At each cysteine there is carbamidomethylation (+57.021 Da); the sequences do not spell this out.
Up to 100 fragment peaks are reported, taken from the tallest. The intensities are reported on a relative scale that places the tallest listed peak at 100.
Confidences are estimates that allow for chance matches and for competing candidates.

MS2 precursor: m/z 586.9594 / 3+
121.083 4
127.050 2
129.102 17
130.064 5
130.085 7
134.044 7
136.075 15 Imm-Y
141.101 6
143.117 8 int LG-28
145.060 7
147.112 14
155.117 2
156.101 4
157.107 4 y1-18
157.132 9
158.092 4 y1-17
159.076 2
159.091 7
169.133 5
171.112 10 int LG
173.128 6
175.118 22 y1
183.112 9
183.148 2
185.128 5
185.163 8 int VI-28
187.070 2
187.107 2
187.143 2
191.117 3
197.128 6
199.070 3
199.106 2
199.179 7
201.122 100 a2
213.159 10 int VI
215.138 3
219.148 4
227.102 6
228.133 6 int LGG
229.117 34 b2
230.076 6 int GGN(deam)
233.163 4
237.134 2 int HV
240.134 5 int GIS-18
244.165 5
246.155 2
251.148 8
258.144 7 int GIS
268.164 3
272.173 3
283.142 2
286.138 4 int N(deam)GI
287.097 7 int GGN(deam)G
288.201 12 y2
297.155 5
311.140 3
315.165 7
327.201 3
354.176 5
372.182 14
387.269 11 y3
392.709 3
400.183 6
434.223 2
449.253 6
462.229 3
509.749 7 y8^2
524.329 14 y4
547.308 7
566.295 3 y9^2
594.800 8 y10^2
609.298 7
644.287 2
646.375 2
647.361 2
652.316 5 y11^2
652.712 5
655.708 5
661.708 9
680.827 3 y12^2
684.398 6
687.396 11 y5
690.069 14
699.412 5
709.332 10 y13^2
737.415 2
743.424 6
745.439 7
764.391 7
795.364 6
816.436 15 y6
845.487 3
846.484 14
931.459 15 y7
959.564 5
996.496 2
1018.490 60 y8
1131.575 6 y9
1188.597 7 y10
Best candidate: DILGGN(deam)GISDEYHVIR (near certain)
Mods: deamidation on N6 | Molecular formula: C76H119N21O27 | Mass error: -1.2 ppm | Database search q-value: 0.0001 | Taxon: Mus musculus

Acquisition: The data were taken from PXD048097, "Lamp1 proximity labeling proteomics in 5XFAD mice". The sample analysed here came from Mus musculus. Experimental condition: treatment: proximity labeling with Lamp1 bait. Proteolysis: trypsin. MS2 spectra: HCD, acquired on Q Exactive.